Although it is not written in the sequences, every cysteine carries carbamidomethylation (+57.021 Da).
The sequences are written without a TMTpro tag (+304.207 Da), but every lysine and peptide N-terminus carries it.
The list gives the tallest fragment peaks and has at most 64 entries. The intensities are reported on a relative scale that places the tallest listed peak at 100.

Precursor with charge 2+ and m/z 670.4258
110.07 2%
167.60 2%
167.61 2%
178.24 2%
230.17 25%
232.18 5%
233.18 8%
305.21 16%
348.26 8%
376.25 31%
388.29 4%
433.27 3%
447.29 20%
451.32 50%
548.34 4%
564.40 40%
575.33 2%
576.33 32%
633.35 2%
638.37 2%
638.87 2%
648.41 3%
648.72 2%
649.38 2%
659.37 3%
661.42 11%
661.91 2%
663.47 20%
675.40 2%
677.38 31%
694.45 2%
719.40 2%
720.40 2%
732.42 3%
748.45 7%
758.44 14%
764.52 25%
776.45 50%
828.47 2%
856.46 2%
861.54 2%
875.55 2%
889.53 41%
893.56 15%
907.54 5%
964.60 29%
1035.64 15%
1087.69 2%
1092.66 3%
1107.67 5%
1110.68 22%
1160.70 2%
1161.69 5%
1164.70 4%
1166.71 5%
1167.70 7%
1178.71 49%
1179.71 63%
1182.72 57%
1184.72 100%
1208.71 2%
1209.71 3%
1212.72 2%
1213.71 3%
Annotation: 305.21 [intact tag]; 348.26 [a1]; 376.25 [b1]; 447.29 [b2]; 451.32 [y1]; 548.34 [a3]; 564.40 [y2]; 576.33 [b3]; 649.38 [a4]; 659.37 [b4-H2O]; 661.42 [precursor-H2O++]; 661.91 [precursor-NH3++]; 663.47 [y3]; 677.38 [b4]; 748.45 [a5]; 758.44 [b5-H2O]; 764.52 [y4]; 776.45 [b5]; 861.54 [a6]; 875.55 [y5-H2O]; 889.53 [b6]; 893.56 [y5]; 964.60 [y6]
Suggested sequence: AAETVLK, very strong, 99%
Modifications: only the fixed ones
Calculated mass: 1338.8368 Da
Mass error: +0.2 ppm
Intensity explained: 51%
Cleavages seen: 6 of 6
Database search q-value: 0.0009
From protein: Methionine--tRNA ligase, cytoplasmic (MARS1, P56192)
Location: 185-191
Protein's organism: Homo sapiens

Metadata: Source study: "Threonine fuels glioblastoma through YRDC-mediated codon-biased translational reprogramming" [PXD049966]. Organism: Homo sapiens. The sample: strain: GSC456; material: glioblastoma stem cells; health: glioblastoma; fraction: 04. Proteins were subjected to digestion with trypsin. The peptide ions were fragmented by HCD; the mass spectrometer was Orbitrap Fusion Lumos.